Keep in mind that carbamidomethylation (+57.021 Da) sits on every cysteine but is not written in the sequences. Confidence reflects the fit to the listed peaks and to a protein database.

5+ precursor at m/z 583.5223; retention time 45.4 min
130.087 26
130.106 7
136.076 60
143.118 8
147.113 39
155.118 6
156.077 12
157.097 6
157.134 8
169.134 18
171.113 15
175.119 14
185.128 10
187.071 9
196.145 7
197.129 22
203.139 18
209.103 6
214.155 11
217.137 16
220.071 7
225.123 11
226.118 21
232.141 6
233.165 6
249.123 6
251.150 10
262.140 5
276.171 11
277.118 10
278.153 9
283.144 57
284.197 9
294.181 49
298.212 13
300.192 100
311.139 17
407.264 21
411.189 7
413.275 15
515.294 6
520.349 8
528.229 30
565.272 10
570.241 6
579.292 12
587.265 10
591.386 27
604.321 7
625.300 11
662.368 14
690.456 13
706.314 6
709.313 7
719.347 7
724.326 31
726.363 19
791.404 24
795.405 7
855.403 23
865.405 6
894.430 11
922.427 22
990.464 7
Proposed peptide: KAEEEHLGVLGPQLHADVGDKVAIIFK
Est. probability: 90%
PTMs: none; Mass error: -0.3 ppm; Share of listed intensity explained: 27%; Backbone bonds with an ion: 9 of 26; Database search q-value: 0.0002; Protein match: Ceruloplasmin (CP, F6PQ46); Location: 799-825; Observed mass: 2912.575 Da
Fragment ions: 130.087 (y1-NH3); 147.113 (y1); 276.171 (y2-H2O); 284.197 (int(VAI)); 294.181 (y2); 298.212 (int(AII)); 407.264 (y3); 520.349 (y4); 570.241 (b5-NH3); 587.265 (b5); 591.386 (y5); 690.456 (y6); 706.314 (b6-H2O); 724.326 (b6); 894.430 (b8)

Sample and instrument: Source species: Equus caballus. Experimental condition: material: synovial fluid; health: osteochondrosis; extract: ProteoMiner low-abundance protein enrichment, on-bead tryptic digest. Protein digestion was performed with trypsin. The mass spectrometer used for acquisition was Q Exactive.